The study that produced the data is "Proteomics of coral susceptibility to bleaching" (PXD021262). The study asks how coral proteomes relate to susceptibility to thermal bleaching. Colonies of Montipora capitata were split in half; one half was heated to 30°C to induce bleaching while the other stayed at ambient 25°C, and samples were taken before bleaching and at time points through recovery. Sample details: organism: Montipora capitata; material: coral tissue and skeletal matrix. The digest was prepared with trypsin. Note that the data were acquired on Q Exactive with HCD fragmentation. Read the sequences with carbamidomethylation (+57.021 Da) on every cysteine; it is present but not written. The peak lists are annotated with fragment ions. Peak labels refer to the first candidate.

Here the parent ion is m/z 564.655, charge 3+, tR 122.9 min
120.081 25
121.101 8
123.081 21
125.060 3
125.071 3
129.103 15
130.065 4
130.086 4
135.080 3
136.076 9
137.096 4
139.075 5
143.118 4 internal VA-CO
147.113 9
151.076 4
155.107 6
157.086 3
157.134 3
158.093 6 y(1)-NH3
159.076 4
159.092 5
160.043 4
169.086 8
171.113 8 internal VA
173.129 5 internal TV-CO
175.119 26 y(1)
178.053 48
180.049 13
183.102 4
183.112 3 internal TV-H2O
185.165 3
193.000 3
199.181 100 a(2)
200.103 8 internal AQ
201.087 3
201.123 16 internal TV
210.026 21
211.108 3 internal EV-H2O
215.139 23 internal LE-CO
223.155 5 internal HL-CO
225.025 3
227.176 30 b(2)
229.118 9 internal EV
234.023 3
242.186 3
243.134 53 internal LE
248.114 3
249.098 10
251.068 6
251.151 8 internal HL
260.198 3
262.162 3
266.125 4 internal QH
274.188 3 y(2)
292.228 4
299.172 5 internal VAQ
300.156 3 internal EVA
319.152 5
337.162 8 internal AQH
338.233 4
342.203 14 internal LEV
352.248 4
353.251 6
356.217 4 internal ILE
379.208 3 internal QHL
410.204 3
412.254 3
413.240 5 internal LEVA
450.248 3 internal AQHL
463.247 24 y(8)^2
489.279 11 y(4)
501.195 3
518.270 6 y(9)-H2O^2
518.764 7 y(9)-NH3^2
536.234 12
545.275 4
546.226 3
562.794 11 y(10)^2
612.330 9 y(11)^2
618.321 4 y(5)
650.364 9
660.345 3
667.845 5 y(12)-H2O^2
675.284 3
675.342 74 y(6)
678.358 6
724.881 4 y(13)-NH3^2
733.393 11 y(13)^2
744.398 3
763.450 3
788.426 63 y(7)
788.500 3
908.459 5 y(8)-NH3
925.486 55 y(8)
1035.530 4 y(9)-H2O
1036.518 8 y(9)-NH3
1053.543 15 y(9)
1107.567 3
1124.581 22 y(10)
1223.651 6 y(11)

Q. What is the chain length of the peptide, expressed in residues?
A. Number of residues: 15.

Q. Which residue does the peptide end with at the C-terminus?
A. R = arginine.

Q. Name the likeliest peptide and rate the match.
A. LILEVAQHLGENTVR
Reliability: confident

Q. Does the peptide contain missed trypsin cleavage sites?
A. Missed cleavages: none.

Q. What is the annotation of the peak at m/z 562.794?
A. The ion y(10)^2 accounts for m/z 562.794: the last 10 residues (AQHLGENTVR), charge 2+.

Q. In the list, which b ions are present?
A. b2.